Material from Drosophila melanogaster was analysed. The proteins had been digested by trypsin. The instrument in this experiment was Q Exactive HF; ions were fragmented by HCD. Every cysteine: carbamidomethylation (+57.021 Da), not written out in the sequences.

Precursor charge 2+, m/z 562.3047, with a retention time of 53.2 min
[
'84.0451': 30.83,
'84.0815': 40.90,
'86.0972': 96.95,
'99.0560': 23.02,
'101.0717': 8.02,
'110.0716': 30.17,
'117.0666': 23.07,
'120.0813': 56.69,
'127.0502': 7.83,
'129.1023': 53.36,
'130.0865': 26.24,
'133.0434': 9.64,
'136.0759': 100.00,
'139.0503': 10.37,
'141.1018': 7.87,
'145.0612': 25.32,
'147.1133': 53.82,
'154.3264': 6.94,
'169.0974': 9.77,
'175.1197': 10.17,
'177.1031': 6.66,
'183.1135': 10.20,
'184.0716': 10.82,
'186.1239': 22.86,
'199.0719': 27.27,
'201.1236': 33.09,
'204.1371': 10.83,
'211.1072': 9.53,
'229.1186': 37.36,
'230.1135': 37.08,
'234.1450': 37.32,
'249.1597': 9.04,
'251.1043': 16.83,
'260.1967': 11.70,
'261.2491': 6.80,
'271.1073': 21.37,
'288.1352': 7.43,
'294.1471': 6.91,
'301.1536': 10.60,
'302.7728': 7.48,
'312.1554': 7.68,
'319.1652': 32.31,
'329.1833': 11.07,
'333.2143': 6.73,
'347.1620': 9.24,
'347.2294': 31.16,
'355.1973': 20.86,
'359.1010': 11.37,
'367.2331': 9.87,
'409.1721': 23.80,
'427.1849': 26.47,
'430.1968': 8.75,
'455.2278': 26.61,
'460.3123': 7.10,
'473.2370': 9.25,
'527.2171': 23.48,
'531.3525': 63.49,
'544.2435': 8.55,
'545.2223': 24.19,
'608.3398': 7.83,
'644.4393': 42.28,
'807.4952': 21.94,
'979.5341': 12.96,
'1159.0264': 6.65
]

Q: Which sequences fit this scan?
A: GSGDYIALSLK
Assignment confidence: 99%
Other contenders: n/a

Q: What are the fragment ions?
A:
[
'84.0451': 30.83 unknown,
'84.0815': 40.90 imm K-NH3,
'86.0972': 96.95 imm L/I,
'99.0560': 23.02 unknown,
'101.0717': 8.02 unknown,
'110.0716': 30.17 unknown,
'117.0666': 23.07 a2,
'120.0813': 56.69 unknown,
'127.0502': 7.83 b2-H2O,
'129.1023': 53.36 y1-H2O,
'130.0865': 26.24 y1-NH3,
'133.0434': 9.64 unknown,
'136.0759': 100.00 imm Y,
'139.0503': 10.37 unknown,
'141.1018': 7.87 unknown,
'145.0612': 25.32 b2,
'147.1133': 53.82 y1,
'154.3264': 6.94 unknown,
'169.0974': 9.77 unknown,
'175.1197': 10.17 unknown,
'177.1031': 6.66 unknown,
'183.1135': 10.20 unknown,
'184.0716': 10.82 b3-H2O,
'186.1239': 22.86 unknown,
'199.0719': 27.27 unknown,
'201.1236': 33.09 unknown,
'204.1371': 10.83 unknown,
'211.1072': 9.53 unknown,
'229.1186': 37.36 unknown,
'230.1135': 37.08 unknown,
'234.1450': 37.32 unknown,
'249.1597': 9.04 unknown,
'251.1043': 16.83 unknown,
'260.1967': 11.70 y2,
'261.2491': 6.80 unknown,
'271.1073': 21.37 unknown,
'288.1352': 7.43 unknown,
'294.1471': 6.91 unknown,
'301.1536': 10.60 unknown,
'302.7728': 7.48 unknown,
'312.1554': 7.68 unknown,
'319.1652': 32.31 unknown,
'329.1833': 11.07 unknown,
'333.2143': 6.73 unknown,
'347.1620': 9.24 unknown,
'347.2294': 31.16 y3,
'355.1973': 20.86 unknown,
'359.1010': 11.37 unknown,
'367.2331': 9.87 unknown,
'409.1721': 23.80 unknown,
'427.1849': 26.47 unknown,
'430.1968': 8.75 unknown,
'455.2278': 26.61 unknown,
'460.3123': 7.10 y4,
'473.2370': 9.25 unknown,
'527.2171': 23.48 unknown,
'531.3525': 63.49 y5,
'544.2435': 8.55 unknown,
'545.2223': 24.19 unknown,
'608.3398': 7.83 unknown,
'644.4393': 42.28 y6,
'807.4952': 21.94 y7,
'979.5341': 12.96 y9,
'1159.0264': 6.65 unknown
]

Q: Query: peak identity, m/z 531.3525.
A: The ion y5 accounts for m/z 531.3525: the last 5 residues (ALSLK), charge 1+.